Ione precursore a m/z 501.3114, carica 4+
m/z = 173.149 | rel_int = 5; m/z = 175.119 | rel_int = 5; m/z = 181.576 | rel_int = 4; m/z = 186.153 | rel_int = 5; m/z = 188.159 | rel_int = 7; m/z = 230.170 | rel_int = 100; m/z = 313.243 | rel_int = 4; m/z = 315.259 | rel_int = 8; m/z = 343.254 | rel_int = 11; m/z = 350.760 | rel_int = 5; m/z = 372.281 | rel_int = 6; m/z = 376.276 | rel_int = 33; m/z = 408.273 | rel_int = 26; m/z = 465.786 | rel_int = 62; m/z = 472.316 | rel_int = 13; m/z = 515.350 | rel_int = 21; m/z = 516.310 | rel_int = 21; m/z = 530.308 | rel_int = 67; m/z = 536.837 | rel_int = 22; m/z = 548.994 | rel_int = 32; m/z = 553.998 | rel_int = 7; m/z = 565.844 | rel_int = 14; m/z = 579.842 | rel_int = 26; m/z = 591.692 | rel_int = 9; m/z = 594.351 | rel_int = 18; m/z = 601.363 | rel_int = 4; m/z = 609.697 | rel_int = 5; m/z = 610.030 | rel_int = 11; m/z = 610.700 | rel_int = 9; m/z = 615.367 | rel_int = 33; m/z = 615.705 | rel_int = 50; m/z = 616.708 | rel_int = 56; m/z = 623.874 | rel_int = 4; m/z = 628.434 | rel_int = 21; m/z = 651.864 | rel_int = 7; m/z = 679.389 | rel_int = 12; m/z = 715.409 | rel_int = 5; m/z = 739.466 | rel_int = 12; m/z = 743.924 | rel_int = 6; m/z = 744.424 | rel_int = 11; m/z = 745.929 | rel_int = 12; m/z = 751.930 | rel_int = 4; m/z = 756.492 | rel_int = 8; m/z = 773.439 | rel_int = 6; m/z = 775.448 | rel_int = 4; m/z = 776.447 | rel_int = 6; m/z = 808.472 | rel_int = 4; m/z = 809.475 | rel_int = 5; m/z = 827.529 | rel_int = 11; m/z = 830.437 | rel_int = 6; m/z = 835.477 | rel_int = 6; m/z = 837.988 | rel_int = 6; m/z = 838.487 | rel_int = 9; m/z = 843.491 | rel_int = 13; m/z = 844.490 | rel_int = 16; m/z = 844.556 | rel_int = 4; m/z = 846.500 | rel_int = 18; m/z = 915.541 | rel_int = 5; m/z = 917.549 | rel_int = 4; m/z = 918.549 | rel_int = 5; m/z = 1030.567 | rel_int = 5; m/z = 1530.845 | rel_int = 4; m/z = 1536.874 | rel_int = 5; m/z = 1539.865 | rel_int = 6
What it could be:
1) [+229.1629]-LK[+229.1629]DDEVAQLRK[+229.1629] 99%
Modifications: a TMT 6/10/11-plex tag on the N-terminus, a TMT 6/10/11-plex tag on K2 and a TMT 6/10/11-plex tag on K11 | Calculated monoisotopic mass: 2001.2191 Da | Mass error: -1.3 ppm | Share of listed intensity explained: 51% | Cleavages seen: 8 of 10 | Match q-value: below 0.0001
Peak labels: 376.276 = y1 +K[+229.1629], 844.556 = y5, 472.316 = y6²⁺ +V, 536.837 = y7²⁺ +E, 594.351 = y8²⁺ +D, 651.864 = y9²⁺ +D, 553.998 = y10³⁺ +K[+229.1629], 343.254 = b1 +[+229.1629]-L, 350.760 = b2²⁺ +K[+229.1629], 408.273 = b3²⁺ +D, 465.786 = b4²⁺ +D, 530.308 = b5²⁺ +E, 579.842 = b6²⁺ +V, 679.389 = b8²⁺ +AQ, 515.350 = y2-NH3, 628.434 = y3-NH3, 756.492 = y4-NH3, 827.529 = y5-NH3, 315.259 = a1, 230.170 = intact tag

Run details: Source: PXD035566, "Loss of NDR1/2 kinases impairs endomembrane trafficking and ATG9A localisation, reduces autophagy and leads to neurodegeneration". Sample source (organism): Mus musculus. Hippocampus lysis, trypsin digestion, TMT 10-plex labelling, pooling, C18 cleanup, sequential TiO2/Fe-NTA phosphoenrichment (flow-through for total proteome), high-pH reversed-phase fractionation; DDA on Orbitrap Eclipse with HCD MS2 or SPS MS3. The protease here was trypsin. Peptides were fragmented with HCD and the spectra were recorded on Orbitrap Eclipse.